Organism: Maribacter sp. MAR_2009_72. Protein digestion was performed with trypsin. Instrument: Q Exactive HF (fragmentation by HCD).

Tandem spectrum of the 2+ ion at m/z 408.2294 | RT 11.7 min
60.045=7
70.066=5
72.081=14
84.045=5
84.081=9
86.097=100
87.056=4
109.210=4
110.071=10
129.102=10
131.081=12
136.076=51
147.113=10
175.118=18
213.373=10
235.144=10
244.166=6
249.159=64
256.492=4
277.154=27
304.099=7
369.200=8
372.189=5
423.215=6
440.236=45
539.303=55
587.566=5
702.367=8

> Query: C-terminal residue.
Arginine (R)

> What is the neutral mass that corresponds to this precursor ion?
814.444 Da. Working: subtract the proton mass 1.00728 from the m/z, then multiply by 2.

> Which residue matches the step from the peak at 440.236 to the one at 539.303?
Spacing 99.067 -> valine (V), residue mass 99.068.

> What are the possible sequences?
IYVAGHR (99%)

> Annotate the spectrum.
175.118 y1; 369.200 y3; 440.236 y4; 539.303 y5; 702.367 y6; 277.154 b2; 249.159 a2; 72.081 immonium V; 86.097 immonium L/I; 110.071 immonium H; 136.076 immonium Y

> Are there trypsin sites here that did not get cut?
No.

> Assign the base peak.
m/z 86.097 is immonium L/I: the immonium ion of leucine or isoleucine.